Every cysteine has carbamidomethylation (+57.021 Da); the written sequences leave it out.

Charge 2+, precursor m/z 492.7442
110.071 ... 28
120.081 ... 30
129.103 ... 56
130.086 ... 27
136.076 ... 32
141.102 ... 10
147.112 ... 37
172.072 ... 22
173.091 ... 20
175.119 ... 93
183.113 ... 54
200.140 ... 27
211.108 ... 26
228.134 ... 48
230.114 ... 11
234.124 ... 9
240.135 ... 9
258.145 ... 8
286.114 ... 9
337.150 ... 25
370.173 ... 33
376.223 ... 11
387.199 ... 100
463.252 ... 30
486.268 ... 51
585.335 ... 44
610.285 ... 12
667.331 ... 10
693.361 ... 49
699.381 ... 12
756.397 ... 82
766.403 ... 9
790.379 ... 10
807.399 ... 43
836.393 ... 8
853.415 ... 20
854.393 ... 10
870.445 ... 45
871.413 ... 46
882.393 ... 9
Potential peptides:
1. INFM[+15.9949]STQK, very strong, 99%
Modified residues: oxidation on M4
Calculated monoisotopic mass: 983.4746 Da
Error: -0.8 ppm
Share of listed intensity explained: 36%
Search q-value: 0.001
From protein: NADH dehydrogenase [ubiquinone] iron-sulfur protein 4, mitochondrial (LOC101264166, A0A3Q7FZ28)
Location: 78-85
Neutral mass: 983.474 Da
Order not fixed by the main ion series: I1-N2, T6-Q7
Peaks accounted for: y1 (147.112) | y3 (376.223) | y4 (463.252) | y5 (610.285) | b2 (228.134) | y1-H2O (129.103) | y1-NH3 (130.086) | y2-NH3 (258.145) | y6-CH4SO (693.361) | y6-H2O^2 (370.173) | y7-CH4SO (807.399) | b2-NH3 (211.108) | a2 (200.140) | F immonium (120.081)

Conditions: The sample was taken from Solanum lycopersicum. Experimental condition: strain: Micro-Tom; material: stamens from 10 mm floral buds. Digestion: trypsin. Spectrometer: Q Exactive.